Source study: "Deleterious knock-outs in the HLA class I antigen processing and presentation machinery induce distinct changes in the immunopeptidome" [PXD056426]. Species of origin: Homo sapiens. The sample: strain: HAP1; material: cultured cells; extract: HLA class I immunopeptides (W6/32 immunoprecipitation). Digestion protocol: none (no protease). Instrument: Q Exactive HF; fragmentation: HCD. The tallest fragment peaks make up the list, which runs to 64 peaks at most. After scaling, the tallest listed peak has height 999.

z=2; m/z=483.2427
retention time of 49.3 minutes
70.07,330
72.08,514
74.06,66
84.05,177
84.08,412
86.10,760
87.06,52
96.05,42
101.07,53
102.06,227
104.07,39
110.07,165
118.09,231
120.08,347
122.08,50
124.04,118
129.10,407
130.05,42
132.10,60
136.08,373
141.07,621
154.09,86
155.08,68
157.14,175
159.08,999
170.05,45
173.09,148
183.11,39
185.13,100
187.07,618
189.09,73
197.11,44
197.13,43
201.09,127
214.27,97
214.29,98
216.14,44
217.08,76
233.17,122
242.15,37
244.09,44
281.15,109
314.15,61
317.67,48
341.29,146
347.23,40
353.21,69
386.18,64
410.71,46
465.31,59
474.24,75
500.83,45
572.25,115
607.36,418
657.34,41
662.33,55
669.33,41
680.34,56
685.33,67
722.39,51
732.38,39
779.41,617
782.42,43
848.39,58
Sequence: GEGDGRIYV
Confidence: very strong, 99%
Mods: none
Chemical formula: C41H64N12O15
Theoretical neutral mass: 964.4614 Da
Precursor error: +9.8 ppm
Matched intensity: 53%
Protein match: Serine/arginine-rich splicing factor 9 (SRSF9, Q13242)
Protein positions: 10-18
Organism: Homo sapiens
Residues whose order the peaks leave open: G1-E2, G5-R6
Peaks accounted for:
72.08,imm(V)
84.05,imm(E-H2O)
86.10,imm(L/I)
102.06,imm(E)
118.09,y1
136.08,imm(Y)
159.08,a2
187.07,b2
244.09,b3
281.15,y2
386.18,internal-GDGR
474.24,p-H2O^2
572.25,b6
607.36,y5
657.34,a7
685.33,b7
722.39,y6
779.41,y7
848.39,b8